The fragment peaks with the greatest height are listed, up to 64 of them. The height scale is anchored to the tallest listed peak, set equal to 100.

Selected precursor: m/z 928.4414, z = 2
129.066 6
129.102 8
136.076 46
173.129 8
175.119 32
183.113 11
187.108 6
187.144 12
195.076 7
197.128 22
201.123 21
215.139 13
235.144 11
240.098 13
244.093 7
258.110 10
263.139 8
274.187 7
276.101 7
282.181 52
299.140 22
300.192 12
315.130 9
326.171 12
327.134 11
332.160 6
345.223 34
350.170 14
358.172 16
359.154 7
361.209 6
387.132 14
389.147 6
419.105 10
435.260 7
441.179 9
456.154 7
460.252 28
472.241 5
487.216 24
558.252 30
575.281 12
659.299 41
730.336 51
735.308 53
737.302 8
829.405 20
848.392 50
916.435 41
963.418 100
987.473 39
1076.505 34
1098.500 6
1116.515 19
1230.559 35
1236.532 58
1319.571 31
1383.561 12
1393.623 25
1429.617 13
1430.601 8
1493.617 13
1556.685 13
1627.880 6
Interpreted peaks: [(358.172, "y_4+"), (487.216, "y_5+ +E"), (558.252, "y_6+ +A"), (659.299, "y_7+ +T"), (730.336, "y_8+ +A"), (829.405, "y_9+ +V"), (916.435, "y_10+ +S"), (987.473, "y_11+ +A"), (1116.515, "y_12+ +E"), (1230.559, "y_13+ +N"), (1393.623, "y_14+ +Y"), (1556.685, "y_15+ +Y"), (201.123, "b_2+ +IS"), (300.192, "b_3+ +V"), (129.102, "y_1-H2O+"), (187.108, "y_2-NH3+"), (1098.500, "y_12-H2O+"), (183.113, "b_2-H2O+"), (282.181, "b_3-H2O+"), (173.129, "a_2+"), (235.144, "internal-VY-CO"), (244.093, "internal-NE"), (263.139, "internal-VY"), (299.140, "internal-YY-CO"), (315.130, "internal-NEA"), (327.134, "internal-YY"), (332.160, "internal-SVY-H2O"), (350.170, "internal-SVY"), (441.179, "internal-YYN"), (136.076, "immonium Y")]
Best match: ISVYYNEASVATAEN[Ammonia-loss]GGK
Estimated probability: 0.65

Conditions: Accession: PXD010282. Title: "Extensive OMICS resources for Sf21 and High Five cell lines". The study's record names Spodoptera frugiperda and Trichoplusia ni. Recorded for this sample: strain: Sf21; material: cells; extract: tryptic peptides, high pH reversed-phase prefractionated; method: MaxQuant Andromeda peak list, HCD FTMS. Peptides were produced with trypsin as the protease. Fragment m/z values are singly charged equivalents where a charge could be assigned, and as recorded otherwise.